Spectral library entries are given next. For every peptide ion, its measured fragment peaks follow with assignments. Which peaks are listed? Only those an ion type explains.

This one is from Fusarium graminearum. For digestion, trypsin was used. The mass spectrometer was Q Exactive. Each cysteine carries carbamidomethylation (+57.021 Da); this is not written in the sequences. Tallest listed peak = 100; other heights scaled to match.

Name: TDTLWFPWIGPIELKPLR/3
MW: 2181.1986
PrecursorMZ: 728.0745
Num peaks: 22
159.092 30 imm(W)
189.088 6 a2
217.083 20 b2
217.134 13 FP-28 internal
245.129 6 FP internal
256.145 19 PW-28 internal
284.139 53 PW internal
300.120 37 b3-18
300.171 8 LW internal
318.130 16 b3
385.254 9 y3
413.203 14 b4-18
431.213 20 b4
511.828 19 y9^2
661.396 20 y11^2
709.927 57 y12^2
783.464 11 y13^2
783.969 15 y13^2 isotope
965.616 30 y8
1022.638 100 y9
1135.722 41 y10
1418.855 19 y12
Confidence: almost certain

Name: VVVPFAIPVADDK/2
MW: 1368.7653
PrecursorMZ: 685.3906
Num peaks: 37
120.081 4 imm(F)
129.103 5 y1-18
130.087 2 y1-17
147.113 5 y1
169.134 5 VP-28 internal
171.150 46 a2
197.129 7 VP internal
199.145 90 b2
217.134 22 PF-28 internal
219.114 2 FA internal
245.129 19 PF internal
262.140 10 y2
268.166 3 PVA internal
296.198 1 VVP internal
298.213 6 b3
316.166 46 PFA internal
332.198 1 FAI internal
344.198 1 VPF internal
377.168 5 y3
383.193 11 PVAD internal
415.234 4 VPFA internal
429.251 15 PFAI internal
448.204 11 y4
498.220 10 PVADD internal
526.304 2 PFAIP internal
536.789 18 y10^2
547.274 2 y5
586.321 3 y11^2
625.373 2 PFAIPV internal
626.312 5 y6-18
644.327 100 y6
757.411 13 y7
828.447 24 y8
975.517 16 y9
1054.559 1 y10-18
1072.570 35 y10
1171.640 2 y11
Confidence: almost certain

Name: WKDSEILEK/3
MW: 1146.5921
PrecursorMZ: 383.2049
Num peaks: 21
84.045 9 imm(E-18)
84.082 29 imm(K-17)
86.097 100 imm(L/I)
102.056 7 imm(E)
129.103 21 y1-18
130.066 3 y2-17^2
130.087 12 y1-17
147.113 17 y1
158.092 2 b2^2
159.092 10 imm(W)
240.135 4 y6^3
258.145 13 y2-18
276.155 9 y2
298.155 4 b2-17
315.134 2 b5-17^2
389.239 16 y3
413.182 2 b3-17
460.206 2 KDSE internal
502.326 4 y4
629.261 1 b5-17
646.282 2 b5
Confidence: almost certain

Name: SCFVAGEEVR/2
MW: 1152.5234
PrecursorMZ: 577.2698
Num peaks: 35
84.045 5 imm(E-18)
102.056 5 imm(E)
112.088 2 imm(R-17)
120.081 66 imm(F)
133.043 3 imm(C(cam))
158.093 4 y1-17
175.120 20 y1
187.073 3 GE internal
201.123 3 EV-28 internal
219.150 11 FV-28 internal
220.076 21 a2
229.119 2 EV internal
247.145 4 FV internal
248.071 79 b2
257.161 5 y2-17
274.188 26 y2
280.111 6 CF-28 internal
308.107 6 CF internal
316.117 4 GEE internal
377.127 2 b3-18
387.154 3 AGEE internal
395.139 32 b3
403.232 11 y3
407.176 4 CFV internal
466.216 3 a4
476.197 3 b4-18
494.209 4 b4
514.267 2 y4-18
532.271 2 y4
589.297 44 y5
643.304 2 y6-17
660.333 100 y6
759.402 69 y7
889.442 3 y8-17
906.471 87 y8
Confidence: almost certain

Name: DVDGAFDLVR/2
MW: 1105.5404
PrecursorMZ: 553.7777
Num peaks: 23
86.097 9 imm(L/I)
88.040 4 a1
120.081 7 imm(F)
158.093 1 y1-17
173.056 5 DG internal
175.119 12 y1
187.108 100 a2
215.103 16 b2
244.093 5 DGA internal
257.161 2 y2-17
263.103 1 FD internal
274.188 2 y2
330.130 2 b3
370.246 1 y3-17
376.187 1 FDL internal
387.153 2 b4
387.272 14 y3
502.301 7 y4
649.369 18 y5
720.407 6 y6
777.428 26 y7
874.442 4 y8-18
892.455 44 y8
Confidence: almost certain

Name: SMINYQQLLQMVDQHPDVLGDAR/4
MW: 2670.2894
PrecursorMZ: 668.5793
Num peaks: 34
191.085 20 a2
200.140 7 IN-28 internal
219.080 16 b2
228.135 12 IN internal
242.150 13 QL internal
246.157 66 y2
292.130 7 YQ internal
343.162 5 VDQ internal
373.191 5 LQM internal
418.207 8 y4
420.189 7 YQQ internal
446.208 5 b4
490.252 7 y9^2
531.289 9 y5
534.231 5 NYQQ internal
545.279 5 y10-18^2
545.771 8 y10-17^2
609.266 12 b5
611.793 10 y11^2
630.364 17 y6
661.325 13 y12^2
726.849 22 y13^2
745.388 8 y7
781.872 8 y14-18^2
782.372 22 y14-17^2
790.878 9 y14^2
842.439 100 y8
847.417 15 y15^2
865.390 13 b7
978.473 10 b8
979.499 20 y9
1090.531 5 y10-17
1107.555 8 y10
1321.649 7 y12
Confidence: almost certain